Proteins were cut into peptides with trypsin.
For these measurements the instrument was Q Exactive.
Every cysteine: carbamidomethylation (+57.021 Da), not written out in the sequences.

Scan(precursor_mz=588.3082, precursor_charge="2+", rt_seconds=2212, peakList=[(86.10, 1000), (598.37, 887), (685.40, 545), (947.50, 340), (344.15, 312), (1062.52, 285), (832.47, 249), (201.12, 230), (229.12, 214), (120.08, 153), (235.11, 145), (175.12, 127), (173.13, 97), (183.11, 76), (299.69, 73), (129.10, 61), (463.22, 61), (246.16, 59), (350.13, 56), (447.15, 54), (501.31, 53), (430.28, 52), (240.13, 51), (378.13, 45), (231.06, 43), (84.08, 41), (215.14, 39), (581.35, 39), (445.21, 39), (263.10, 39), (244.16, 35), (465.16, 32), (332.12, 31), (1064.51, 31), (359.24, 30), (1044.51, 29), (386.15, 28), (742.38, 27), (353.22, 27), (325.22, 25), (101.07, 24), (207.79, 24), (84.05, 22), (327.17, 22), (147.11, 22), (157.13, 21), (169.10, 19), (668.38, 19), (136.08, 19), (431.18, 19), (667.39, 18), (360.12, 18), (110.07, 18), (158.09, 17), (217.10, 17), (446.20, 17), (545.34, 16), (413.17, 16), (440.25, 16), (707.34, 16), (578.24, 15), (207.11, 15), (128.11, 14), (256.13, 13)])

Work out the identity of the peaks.
mz,ion
175.12,y(1)
246.16,y(2)
359.24,y(3)
430.28,y(4)
501.31,y(5)
598.37,y(6)
299.69,y(6)(2+)
685.40,y(7)
832.47,y(8)
947.50,y(9)
1062.52,y(10)
229.12,b(2)
344.15,b(3)
578.24,b(5)
158.09,y(1)-NH3
581.35,y(6)-NH3
667.39,y(7)-H2O
668.38,y(7)-NH3
1044.51,y(10)-H2O
201.12,a(2)
169.10,int PA
207.11,int FS-CO
217.10,int FS-H2O
231.06,int DD
235.11,int FS
240.13,int PAA
256.13,int SPA
263.10,int DF
327.17,int SPAA
332.12,int DFS-H2O
350.13,int DFS
353.22,int PAAI
378.13,int DDF
465.16,int DDFS
86.10,L/I immonium
120.08,F immonium

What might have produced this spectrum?
* IDDFSPAAIAR	0.99

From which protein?
Type VI secretion system (tssB-6, A0AAE8NBT6, Burkholderia cepacia), residues 108 to 118; the same sequence is also encoded elsewhere (other genes: 15).